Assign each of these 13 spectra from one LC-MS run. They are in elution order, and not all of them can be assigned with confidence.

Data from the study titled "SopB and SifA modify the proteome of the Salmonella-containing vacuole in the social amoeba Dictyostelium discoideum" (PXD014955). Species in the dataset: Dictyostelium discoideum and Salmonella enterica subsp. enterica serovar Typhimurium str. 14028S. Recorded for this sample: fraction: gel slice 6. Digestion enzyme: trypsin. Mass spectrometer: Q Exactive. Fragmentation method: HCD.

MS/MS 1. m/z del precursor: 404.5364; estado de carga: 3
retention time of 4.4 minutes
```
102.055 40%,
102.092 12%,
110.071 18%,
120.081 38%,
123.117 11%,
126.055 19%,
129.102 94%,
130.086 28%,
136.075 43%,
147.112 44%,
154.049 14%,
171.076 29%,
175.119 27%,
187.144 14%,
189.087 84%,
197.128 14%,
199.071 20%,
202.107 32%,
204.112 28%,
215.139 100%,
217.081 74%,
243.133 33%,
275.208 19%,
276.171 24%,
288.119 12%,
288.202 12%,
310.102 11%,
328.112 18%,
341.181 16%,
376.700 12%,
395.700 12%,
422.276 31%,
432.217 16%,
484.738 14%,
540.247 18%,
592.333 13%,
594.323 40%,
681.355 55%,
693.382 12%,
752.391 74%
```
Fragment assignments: 147.112 -> y1, 275.208 -> y2, 422.276 -> y3, 594.323 -> y5, 681.355 -> y6, 341.181 -> y6(2+), 752.391 -> y7, 376.700 -> y7(2+), 484.738 -> y9(2+), 243.133 -> b2, 129.102 -> y1-18, 130.086 -> y1-17, 432.217 -> y8-18(2+), 215.139 -> a2, 189.087 -> int. ES-28, 199.071 -> int. ES-18, 217.081 -> int. ES, 276.171 -> int. FK, 288.119 -> int. SEA, 102.055 -> imm E, 120.081 -> imm F
Sequences that fit:
* LESEASGDFKK via the M+1 peak (0.99)
Molecular formula: C52H83N13O20
Monoisotopic mass: 1209.5877 Da
Bonds covered: 7 of 10

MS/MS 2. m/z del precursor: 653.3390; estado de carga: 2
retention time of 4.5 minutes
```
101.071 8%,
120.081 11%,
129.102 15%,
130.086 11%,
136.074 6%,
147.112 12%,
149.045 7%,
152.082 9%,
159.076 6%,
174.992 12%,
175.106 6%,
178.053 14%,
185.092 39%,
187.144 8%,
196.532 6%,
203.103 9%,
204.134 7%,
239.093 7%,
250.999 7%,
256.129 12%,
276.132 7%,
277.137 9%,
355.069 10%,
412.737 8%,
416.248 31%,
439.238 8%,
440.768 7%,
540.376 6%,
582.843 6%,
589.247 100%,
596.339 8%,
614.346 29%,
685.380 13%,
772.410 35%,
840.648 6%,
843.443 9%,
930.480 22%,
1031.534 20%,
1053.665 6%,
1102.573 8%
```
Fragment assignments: 147.112 -> y1, 416.248 -> y4, 614.346 -> y6, 685.380 -> y7, 772.410 -> y8, 843.443 -> y9, 930.480 -> y10, 1031.534 -> y11, 1102.573 -> y12, 203.103 -> b2, 129.102 -> y1-18, 130.086 -> y1-17, 596.339 -> y6-18, 185.092 -> b2-18, 256.129 -> b3-18, 175.106 -> a2, 159.076 -> int. SA
Sequences that fit:
* TTATSASAPTPATK via the M+1 peak (0.99)
Molecular formula: C54H93N15O22
Monoisotopic mass: 1303.6620 Da
Bonds covered: 9 of 13

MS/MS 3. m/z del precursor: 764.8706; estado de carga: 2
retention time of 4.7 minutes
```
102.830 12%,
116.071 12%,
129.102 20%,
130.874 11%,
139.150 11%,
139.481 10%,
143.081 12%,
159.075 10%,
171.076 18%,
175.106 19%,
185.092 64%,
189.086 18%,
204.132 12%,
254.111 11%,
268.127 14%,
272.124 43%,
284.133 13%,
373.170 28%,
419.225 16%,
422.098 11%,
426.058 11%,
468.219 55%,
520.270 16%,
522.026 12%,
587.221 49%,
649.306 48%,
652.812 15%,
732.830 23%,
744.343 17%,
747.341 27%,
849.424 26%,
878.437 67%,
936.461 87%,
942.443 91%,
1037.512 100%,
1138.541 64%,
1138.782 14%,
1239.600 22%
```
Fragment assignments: nothing assigned
Sequences that fit: no peptide assigned

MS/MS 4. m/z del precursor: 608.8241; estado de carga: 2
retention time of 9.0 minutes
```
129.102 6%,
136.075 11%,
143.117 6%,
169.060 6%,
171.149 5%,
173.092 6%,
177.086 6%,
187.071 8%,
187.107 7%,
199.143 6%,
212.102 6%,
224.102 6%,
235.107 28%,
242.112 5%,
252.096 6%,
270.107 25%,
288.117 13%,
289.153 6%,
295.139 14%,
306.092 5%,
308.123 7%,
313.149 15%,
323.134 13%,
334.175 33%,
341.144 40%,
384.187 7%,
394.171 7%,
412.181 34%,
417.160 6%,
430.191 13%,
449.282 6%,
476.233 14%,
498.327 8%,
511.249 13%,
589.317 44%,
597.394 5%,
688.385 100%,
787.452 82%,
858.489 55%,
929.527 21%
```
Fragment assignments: 476.233 -> y4, 589.317 -> y5, 688.385 -> y6, 858.489 -> y8, 129.102 -> y1-18, 212.102 -> b3-18, 341.144 -> b4-18, 511.249 -> b6-18
Sequences that fit:
* TGAEGIVLEQ[Deamidated]AK (0.40)
* TGEAGIVLEQ[Deamidated]AK (0.30)

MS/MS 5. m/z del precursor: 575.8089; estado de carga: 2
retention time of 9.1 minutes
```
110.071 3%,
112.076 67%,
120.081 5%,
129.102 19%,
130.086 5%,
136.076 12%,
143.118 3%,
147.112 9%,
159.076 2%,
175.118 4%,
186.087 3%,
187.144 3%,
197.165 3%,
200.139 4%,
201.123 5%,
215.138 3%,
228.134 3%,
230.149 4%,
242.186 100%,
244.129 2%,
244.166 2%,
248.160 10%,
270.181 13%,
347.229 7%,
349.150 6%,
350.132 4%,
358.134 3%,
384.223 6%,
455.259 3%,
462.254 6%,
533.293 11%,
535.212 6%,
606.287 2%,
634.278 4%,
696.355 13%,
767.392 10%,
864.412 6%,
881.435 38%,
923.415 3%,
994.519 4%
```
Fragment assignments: 147.112 -> y1, 248.160 -> y2, 347.229 -> y3, 462.254 -> y4, 533.293 -> y5, 696.355 -> y6, 767.392 -> y7, 881.435 -> y8, 994.519 -> y9, 270.181 -> b2, 384.223 -> b3, 455.259 -> b4, 130.086 -> y1-17, 230.149 -> y2-18, 864.412 -> y8-17, 129.102 -> a1, 242.186 -> a2, 186.087 -> int. NA, 200.139 -> int. IN-28, 201.123 -> int. VT, 228.134 -> int. IN, 349.150 -> int. NAY, 350.132 -> int. YAD, 136.076 -> imm Y
Sequences that fit:
* K[Formyl]INAYADVTK (0.85)
* [Formyl]-KINAYADVTK (0.05)
Molecular formula: C51H83N13O17
Monoisotopic mass: 1149.6030 Da
Bonds covered: 9 of 9

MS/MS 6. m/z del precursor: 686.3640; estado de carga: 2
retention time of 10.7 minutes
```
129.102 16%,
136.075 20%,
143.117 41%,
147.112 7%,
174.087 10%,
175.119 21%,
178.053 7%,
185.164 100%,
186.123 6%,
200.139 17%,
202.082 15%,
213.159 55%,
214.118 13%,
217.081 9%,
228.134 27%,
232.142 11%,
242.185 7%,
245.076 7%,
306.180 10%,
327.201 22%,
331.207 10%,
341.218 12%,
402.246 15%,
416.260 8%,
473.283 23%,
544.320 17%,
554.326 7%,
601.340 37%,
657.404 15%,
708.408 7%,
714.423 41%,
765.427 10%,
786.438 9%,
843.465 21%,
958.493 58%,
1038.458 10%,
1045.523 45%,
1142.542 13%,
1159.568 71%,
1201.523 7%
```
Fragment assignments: nothing assigned
Sequences that fit: none found

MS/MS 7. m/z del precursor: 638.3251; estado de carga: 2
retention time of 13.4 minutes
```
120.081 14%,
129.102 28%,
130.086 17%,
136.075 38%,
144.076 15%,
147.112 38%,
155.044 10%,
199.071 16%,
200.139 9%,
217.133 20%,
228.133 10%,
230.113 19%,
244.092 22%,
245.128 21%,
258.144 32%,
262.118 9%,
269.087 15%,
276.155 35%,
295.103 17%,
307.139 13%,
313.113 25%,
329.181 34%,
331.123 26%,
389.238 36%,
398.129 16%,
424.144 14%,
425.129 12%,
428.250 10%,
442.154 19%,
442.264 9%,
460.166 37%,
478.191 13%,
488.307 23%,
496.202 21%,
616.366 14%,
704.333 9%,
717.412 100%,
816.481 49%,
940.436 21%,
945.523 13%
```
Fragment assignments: 147.112 -> y1, 276.155 -> y2, 389.238 -> y3, 488.307 -> y4, 616.366 -> y5, 717.412 -> y6, 816.481 -> y7, 945.523 -> y8, 331.123 -> b3, 460.166 -> b4, 129.102 -> y1-18, 130.086 -> y1-17, 258.144 -> y2-18, 199.071 -> b2-18, 313.113 -> b3-18, 442.154 -> b4-18, 200.139 -> int. QV-28, 228.133 -> int. QV, 230.113 -> int. TQ, 244.092 -> int. NE, 329.181 -> int. VTQ, 428.250 -> int. VTQV, 442.264 -> int. TQVI
Sequences that fit:
* [Formyl]-TSNEVTQVIEK (0.85)
Molecular formula: C53H90N14O22
Monoisotopic mass: 1274.6354 Da
Bonds covered: 8 of 10

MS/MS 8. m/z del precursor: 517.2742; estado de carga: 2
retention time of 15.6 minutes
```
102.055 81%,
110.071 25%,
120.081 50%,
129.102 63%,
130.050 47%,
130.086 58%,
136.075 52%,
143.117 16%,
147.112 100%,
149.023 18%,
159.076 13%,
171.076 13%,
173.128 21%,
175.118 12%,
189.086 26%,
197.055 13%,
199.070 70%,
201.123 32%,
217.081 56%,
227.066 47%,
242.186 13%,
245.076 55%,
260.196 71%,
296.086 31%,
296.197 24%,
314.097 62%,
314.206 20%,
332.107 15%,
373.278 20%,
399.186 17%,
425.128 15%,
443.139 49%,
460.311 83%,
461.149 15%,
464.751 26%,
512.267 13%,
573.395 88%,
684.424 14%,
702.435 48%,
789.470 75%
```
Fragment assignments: 147.112 -> y1, 260.196 -> y2, 373.278 -> y3, 460.311 -> y4, 573.395 -> y5, 702.435 -> y6, 789.470 -> y7, 245.076 -> b2, 332.107 -> b3, 461.149 -> b4, 129.102 -> y1-18, 130.086 -> y1-17, 242.186 -> y2-18, 684.424 -> y6-18, 227.066 -> b2-18, 314.097 -> b3-18, 443.139 -> b4-18, 217.081 -> a2, 173.128 -> int. IS-28, 201.123 -> int. IS, 296.197 -> int. ISL-18, 314.206 -> int. ISL, 102.055 -> imm E
Sequences that fit:
* [Formyl]-SESEISLLK (0.90)
Molecular formula: C44H76N10O18
Monoisotopic mass: 1032.5339 Da
Bonds covered: 7 of 8

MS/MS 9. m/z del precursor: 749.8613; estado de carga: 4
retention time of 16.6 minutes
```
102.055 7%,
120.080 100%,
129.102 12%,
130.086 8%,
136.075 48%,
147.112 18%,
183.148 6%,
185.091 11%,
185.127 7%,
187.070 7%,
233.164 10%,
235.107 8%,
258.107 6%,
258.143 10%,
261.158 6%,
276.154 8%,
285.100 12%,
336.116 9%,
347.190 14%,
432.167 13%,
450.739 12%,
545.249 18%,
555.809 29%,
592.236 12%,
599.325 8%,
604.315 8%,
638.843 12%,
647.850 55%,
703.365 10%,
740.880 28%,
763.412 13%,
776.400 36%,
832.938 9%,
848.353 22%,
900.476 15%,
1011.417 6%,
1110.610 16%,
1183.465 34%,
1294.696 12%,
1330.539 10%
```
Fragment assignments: 147.112 -> y1, 276.154 -> y2, 347.190 -> y3, 763.412 -> y7, 900.476 -> y8, 450.739 -> y8(2+), 1110.610 -> y10, 555.809 -> y10(2+), 599.325 -> y11(2+), 1294.696 -> y12, 647.850 -> y12(2+), 740.880 -> y14(2+), 776.400 -> y15(2+), 832.938 -> y16(2+), 285.100 -> b2, 432.167 -> b3, 545.249 -> b4, 848.353 -> b7, 1011.417 -> b8, 1183.465 -> b10, 592.236 -> b10(2+), 1330.539 -> b11, 129.102 -> y1-18, 130.086 -> y1-17, 258.143 -> y2-18, 638.843 -> y12-18(2+), 703.365 -> y13-18(2+), 185.091 -> int. PS, 185.127 -> int. LA, 187.070 -> int. GE, 233.164 -> int. FI-28, 258.107 -> int. AGE, 261.158 -> int. FI, 336.116 -> int. DYG, 102.055 -> imm E, 120.080 -> imm F, 136.075 -> imm Y
Sequences that fit:
* M[Oxidation]HFISTDYGDFLAGEPSPIHTTTIAEK via the M+2 peak (0.99)
Molecular formula: C134H200N32O44S
Monoisotopic mass: 2993.4117 Da
Bonds covered: 17 of 26

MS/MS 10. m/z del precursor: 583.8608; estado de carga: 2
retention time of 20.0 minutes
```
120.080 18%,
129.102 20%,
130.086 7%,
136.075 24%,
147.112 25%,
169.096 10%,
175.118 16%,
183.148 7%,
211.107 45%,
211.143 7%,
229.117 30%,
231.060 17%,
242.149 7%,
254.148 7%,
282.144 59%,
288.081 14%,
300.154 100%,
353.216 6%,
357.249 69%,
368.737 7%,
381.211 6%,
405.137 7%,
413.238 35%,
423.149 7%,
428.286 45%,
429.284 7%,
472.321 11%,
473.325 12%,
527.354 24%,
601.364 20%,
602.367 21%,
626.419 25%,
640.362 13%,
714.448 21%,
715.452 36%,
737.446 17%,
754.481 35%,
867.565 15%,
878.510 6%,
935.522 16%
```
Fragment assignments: 147.112 -> y1, 357.249 -> y3, 428.286 -> y4, 527.354 -> y5, 626.419 -> y6, 754.481 -> y7, 867.565 -> y8, 229.117 -> b2, 300.154 -> b3, 413.238 -> b4, 640.362 -> b6, 129.102 -> y1-18, 130.086 -> y1-17, 737.446 -> y7-17, 211.107 -> b2-18, 282.144 -> b3-18, 169.096 -> int. AP, 183.148 -> int. PL-28, 211.143 -> int. PL, 242.149 -> int. LQ
Sequences that fit:
* [Formyl]-VTALQVVAPLK (0.90)
Molecular formula: C54H95N13O15
Monoisotopic mass: 1165.7071 Da
Bonds covered: 8 of 10

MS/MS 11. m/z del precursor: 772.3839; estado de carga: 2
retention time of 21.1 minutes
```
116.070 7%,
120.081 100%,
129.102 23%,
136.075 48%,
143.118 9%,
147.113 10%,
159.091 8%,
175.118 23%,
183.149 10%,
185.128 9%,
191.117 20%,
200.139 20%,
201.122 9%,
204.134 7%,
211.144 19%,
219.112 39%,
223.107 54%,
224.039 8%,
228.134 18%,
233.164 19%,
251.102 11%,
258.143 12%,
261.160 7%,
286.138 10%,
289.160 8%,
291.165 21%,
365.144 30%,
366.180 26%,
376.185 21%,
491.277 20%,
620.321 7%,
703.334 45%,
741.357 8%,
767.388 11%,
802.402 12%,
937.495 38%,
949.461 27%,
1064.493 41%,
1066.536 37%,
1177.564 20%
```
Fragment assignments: 175.118 -> y1, 289.160 -> y2, 703.334 -> y6, 802.402 -> y7, 949.461 -> y8, 1064.493 -> y9, 219.112 -> b2, 366.180 -> b3, 741.357 -> b6, 191.117 -> a2, 200.139 -> int. IN-28, 228.134 -> int. IN, 233.164 -> int. FI-28, 261.160 -> int. FI, 286.138 -> int. VGE, 376.185 -> int. FID, 120.081 -> imm F
Sequences that fit:
* FAFIDFVGEDINR via the M+1 peak (0.99)
Molecular formula: C72H103N17O21
Monoisotopic mass: 1541.7514 Da
Bonds covered: 8 of 12

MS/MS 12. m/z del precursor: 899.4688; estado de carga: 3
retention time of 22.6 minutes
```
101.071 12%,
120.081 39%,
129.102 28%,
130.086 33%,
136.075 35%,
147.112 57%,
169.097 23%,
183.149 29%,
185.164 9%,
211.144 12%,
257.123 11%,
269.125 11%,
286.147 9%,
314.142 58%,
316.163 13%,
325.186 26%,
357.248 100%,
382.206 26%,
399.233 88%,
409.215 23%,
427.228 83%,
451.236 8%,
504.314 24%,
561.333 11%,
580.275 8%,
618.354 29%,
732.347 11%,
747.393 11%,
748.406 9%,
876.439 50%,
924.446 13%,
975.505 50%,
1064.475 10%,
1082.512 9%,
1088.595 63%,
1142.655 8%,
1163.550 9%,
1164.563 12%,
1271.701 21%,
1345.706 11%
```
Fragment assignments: 147.112 -> y1, 357.248 -> y3, 504.314 -> y4, 561.333 -> y5, 618.354 -> y6, 747.393 -> y7, 876.439 -> y8, 975.505 -> y9, 1088.595 -> y10, 1345.706 -> y13, 257.123 -> b4, 314.142 -> b5, 427.228 -> b6, 129.102 -> y1-18, 130.086 -> y1-17, 1271.701 -> y12-17, 409.215 -> b6-18, 101.071 -> a2, 286.147 -> a5, 399.233 -> a6, 169.097 -> int. PA, 183.149 -> int. IP-28, 211.144 -> int. IP, 316.163 -> int. PAF, 580.275 -> int. PAFYT, 120.081 -> imm F, 136.075 -> imm Y
Sequences that fit:
* AGGAGIPAFYTSTGVGTVLVEEGGFPIK via the M+1 peak (0.90)
Molecular formula: C124H191N29O38
Monoisotopic mass: 2694.3905 Da
Bonds covered: 13 of 27

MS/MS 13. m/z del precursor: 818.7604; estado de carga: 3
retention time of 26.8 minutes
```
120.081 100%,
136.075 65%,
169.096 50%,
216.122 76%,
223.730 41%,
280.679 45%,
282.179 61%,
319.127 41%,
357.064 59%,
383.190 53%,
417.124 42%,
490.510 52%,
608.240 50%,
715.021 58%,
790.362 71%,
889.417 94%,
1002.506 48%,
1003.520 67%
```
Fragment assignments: 790.362 -> y6, 889.417 -> y7, 1002.506 -> y8, 383.190 -> b4, 282.179 -> int. PAI
Sequences that fit:
* VDPAISVIVDVQN[Deamidated]TLVNNC[Carbamidomethyl]INR (0.35)
* VDPAISVIVDVQ[Deamidated]NTLVNNC[Carbamidomethyl]INR (0.25)